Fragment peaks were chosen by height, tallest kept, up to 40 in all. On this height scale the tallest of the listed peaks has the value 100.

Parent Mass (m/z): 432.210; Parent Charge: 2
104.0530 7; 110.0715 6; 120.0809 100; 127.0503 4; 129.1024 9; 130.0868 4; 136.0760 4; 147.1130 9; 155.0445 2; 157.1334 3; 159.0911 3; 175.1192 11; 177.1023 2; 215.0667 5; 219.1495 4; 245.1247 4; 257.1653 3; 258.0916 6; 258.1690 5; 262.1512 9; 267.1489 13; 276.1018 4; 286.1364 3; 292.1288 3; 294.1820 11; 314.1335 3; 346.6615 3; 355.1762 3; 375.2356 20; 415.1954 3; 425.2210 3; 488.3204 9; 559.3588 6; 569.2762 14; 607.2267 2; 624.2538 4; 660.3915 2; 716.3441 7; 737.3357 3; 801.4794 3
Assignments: y1 = 147.11 | y2 = 294.18 | y3 = 425.22 | y5 = 569.28 | y6 = 716.34 | y1-H2O = 129.10 | y1-NH3 = 130.09 | a2 = 267.15 | internal GSM-H2O = 258.09 | internal GSM = 276.10 | internal FGS = 292.13 | immonium M = 104.05 | immonium F = 120.08
Top candidate: FFGSMFK
Match confidence: 99%
Could also be: none
Mods: none
Bond coverage: 5 of 6
Protein: Vesicle transport protein (A0A8R2GC48)
Organism: Bombyx mori
Measured neutral mass: 862.405 Da
Order not shown by the fragments: G3-S4
Likely co-fragmented peptide: GNWHELAILSR, charge 3, m/z 432.57; its peaks: y1 = 175.12 | y2 = 262.15 | y3 = 375.24 | y4 = 488.32 | y5 = 559.36 | b5 = 624.25 | b6 = 737.34 | y7 = 801.48

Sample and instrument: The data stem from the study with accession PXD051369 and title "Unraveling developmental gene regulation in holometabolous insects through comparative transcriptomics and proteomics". The biological source of the sample is Bombyx mori. Enzyme used for proteolysis: trypsin. Recorded with HCD fragmentation (instrument: Orbitrap Exploris 480).